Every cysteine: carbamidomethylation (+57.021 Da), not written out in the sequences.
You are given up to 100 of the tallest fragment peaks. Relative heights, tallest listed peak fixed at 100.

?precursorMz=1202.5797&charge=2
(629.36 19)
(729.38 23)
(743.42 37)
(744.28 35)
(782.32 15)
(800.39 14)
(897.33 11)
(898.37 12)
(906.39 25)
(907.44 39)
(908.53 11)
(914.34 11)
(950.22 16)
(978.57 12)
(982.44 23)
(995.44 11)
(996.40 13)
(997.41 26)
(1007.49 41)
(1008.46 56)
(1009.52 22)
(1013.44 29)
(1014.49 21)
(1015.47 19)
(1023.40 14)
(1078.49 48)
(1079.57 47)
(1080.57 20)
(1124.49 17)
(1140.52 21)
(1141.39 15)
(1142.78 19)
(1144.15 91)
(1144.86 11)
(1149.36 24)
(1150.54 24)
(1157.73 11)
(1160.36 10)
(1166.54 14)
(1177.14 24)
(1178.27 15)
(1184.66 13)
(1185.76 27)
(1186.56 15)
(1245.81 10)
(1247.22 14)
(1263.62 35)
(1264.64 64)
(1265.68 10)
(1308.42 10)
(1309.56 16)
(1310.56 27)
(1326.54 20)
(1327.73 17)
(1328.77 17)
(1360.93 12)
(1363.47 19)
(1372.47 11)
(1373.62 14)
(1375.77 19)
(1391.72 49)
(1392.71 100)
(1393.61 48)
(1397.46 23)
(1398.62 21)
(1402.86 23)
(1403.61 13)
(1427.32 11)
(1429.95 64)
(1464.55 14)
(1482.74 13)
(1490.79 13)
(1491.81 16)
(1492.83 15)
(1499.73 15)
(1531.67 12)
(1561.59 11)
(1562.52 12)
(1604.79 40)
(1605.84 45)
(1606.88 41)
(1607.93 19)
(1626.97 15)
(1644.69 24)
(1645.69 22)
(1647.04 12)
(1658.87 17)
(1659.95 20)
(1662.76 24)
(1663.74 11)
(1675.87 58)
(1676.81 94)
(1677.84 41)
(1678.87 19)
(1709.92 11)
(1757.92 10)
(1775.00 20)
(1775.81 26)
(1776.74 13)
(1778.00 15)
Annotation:
* 629.36 = y(5)
* 743.42 = y(6)
* 906.39 = y(7)
* 1007.49 = y(8)
* 1078.49 = y(9)
* 1263.62 = y(11)
* 1391.72 = y(12)
* 1490.79 = y(13)
* 1604.79 = y(14)
* 1675.87 = y(15)
* 1775.00 = y(16)
* 729.38 = b(8)
* 800.39 = b(9)
* 914.34 = b(10)
* 1013.44 = b(11)
* 1326.54 = b(14)
* 1775.81 = b(18)
* 1757.92 = y(16)-NH3
* 782.32 = b(9)-H2O
* 897.33 = b(10)-NH3
* 995.44 = b(11)-H2O
* 996.40 = b(11)-NH3
* 1124.49 = b(12)-NH3
* 1309.56 = b(14)-NH3
* 1644.69 = b(17)-NH3
* 1014.49 = b(11) iso1
* 1327.73 = b(14) iso1
* 1605.84 = y(14) iso1
* 1645.69 = b(17)-NH3 iso1
* 1776.74 = b(18) iso1
Ranking: {"AGDADEAVANVQNAATYNNNLLR": "99%"}
PTMs: none; Elemental formula: C99H158N32O38; Calculated monoisotopic mass: 2403.1415 Da; Precursor error: +1.4 ppm; Matched intensity: 31%; Bond coverage: 11 of 22; Protein match: glucan endo-1,3-beta-D-glucosidase (KP509_29G070700, A0A8T2R9W6); Location: 272-294; Protein's organism: Ceratopteris richardii; Residues the ladder does not order: A1-A7, N13-A14, N19-R23

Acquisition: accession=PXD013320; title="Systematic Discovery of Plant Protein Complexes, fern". The origin of the sample is Ceratopteris richardii. The sample: run type: fraction series; material: frond extract; extract: native extract, size exclusion chromatography. The proteins had been digested by trypsin. Mass spectrometer: Orbitrap Fusion. Fragment masses are of low resolution, good to about 0.5 m/z.